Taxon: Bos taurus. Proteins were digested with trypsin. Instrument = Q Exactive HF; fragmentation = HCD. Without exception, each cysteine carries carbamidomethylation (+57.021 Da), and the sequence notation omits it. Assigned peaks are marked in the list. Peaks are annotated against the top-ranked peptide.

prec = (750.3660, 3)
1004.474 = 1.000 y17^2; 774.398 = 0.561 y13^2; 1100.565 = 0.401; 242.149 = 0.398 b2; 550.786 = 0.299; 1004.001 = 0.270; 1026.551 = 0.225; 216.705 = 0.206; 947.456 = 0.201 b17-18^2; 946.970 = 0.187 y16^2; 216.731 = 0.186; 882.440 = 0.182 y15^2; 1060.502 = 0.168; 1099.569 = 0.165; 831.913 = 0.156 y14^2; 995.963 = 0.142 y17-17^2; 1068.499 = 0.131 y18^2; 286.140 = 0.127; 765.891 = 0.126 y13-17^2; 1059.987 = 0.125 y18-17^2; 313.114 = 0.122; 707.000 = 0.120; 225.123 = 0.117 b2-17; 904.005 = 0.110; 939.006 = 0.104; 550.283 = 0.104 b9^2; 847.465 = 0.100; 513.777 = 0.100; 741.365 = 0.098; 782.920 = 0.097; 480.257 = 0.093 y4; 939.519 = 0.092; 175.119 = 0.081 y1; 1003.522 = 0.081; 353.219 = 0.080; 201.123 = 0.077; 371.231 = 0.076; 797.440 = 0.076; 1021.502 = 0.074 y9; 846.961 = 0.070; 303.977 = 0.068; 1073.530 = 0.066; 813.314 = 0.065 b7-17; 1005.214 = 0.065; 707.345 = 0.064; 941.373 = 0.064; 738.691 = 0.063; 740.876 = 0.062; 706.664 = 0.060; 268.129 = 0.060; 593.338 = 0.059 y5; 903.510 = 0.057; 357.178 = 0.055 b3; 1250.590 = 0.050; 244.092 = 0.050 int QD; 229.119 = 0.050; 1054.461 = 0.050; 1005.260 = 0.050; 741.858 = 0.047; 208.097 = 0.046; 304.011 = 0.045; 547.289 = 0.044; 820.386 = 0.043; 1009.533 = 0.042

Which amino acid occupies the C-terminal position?
R, that is, arginine.

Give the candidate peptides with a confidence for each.
LQDETN[Deamidated]QRLEAENNLAAYR
Confidence in the match: secure

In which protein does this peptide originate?
Glial fibrillary acidic protein (GFAP, Q28115), residues 151 to 169.

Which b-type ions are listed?
b2, b3 and b9.

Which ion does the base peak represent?
m/z 1004.474 corresponds to y17^2, i.e. the last 17 residues (DETNQRLEAENNLAAYR), charge 2+.